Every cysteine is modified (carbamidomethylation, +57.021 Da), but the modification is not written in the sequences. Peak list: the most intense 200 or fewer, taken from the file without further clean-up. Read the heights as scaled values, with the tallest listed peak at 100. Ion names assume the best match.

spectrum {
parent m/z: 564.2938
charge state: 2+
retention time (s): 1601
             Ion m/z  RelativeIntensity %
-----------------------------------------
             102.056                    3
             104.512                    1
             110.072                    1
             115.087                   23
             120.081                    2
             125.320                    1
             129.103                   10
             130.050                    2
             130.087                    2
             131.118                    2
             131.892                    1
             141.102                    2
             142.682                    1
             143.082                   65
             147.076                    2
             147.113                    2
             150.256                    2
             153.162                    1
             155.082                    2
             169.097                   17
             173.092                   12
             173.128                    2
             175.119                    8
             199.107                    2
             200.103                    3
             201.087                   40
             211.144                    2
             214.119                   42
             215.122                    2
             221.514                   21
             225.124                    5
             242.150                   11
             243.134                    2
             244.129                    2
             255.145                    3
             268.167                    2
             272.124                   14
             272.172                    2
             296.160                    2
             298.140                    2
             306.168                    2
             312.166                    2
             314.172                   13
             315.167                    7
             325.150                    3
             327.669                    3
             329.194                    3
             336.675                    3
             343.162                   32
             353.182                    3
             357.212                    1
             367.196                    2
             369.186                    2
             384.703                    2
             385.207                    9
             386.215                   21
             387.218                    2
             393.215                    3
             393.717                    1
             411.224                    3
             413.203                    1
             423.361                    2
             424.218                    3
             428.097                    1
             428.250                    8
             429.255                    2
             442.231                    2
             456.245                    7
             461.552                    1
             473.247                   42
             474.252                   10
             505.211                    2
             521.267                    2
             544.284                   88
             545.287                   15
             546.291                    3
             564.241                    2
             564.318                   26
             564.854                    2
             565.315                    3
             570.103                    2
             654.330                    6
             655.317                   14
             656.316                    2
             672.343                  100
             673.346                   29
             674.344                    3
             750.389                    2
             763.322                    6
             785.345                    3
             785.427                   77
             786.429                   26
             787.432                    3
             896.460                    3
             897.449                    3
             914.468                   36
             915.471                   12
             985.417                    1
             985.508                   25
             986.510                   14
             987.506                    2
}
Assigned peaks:
immonium E 102.056
a_2 115.087
b_2 143.082
int(GP) 155.082
int(AE-CO) 173.092
y_1 175.119
int(QA) 200.103
int(AE) 201.087
b_3 214.119
b_3 M+1 215.122
int(EL-H2O) 225.124
int(LQ) 242.150
int(EL) 243.134
y_2-NH3 255.145
int(AAE) 272.124
y_2 272.172
int(AEL-H2O) 296.160
y_3-NH3 312.166
int(AEL) 314.172
a_4 315.167
b_4-H2O 325.150
y_7-H2O^2+ 327.669
y_3 329.194
y_7^2+ 336.675
b_4 343.162
y_4-NH3 369.186
y_8-NH3^2+ 384.703
int(AAEL) 385.207
y_4 386.215
y_4 M+1 387.218
y_8^2+ 393.215
y_8^2+ M+1 393.717
a_5 428.250
a_5 M+1 429.255
int(AELQ) 442.231
b_5 456.245
y_5 473.247
y_5 M+1 474.252
y_6 544.284
y_6 M+1 545.287
y_6 M+2 546.291
y_7-H2O 654.330
y_7-NH3 655.317
y_7-NH3 M+1 656.316
y_7 672.343
y_7 M+1 673.346
y_7 M+2 674.344
y_8 785.427
y_8 M+1 786.429
y_8 M+2 787.432
y_9-H2O 896.460
y_9-NH3 897.449
y_9 914.468
y_9 M+1 915.471
y_10 985.508
y_10 M+1 986.510
y_10 M+2 987.506
Putative IDs:
* AAAELQASGGPR: 0.99
Modified residues: none | Molecular formula: C46H78N16O17 | Theoretical neutral mass: 1126.5731 Da | Precursor mass error: -0.0 ppm | Intensity explained: 85% | From protein: GPN-loop GTPase 1 (GPN1, Q9HCN4) | Location: 6-17 | Species: Homo sapiens

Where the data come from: Sample species: Homo sapiens. Recorded for this sample: material: bladder tissue; method: LC-MS/MS, Q Exactive HF. Fragmentation: HCD.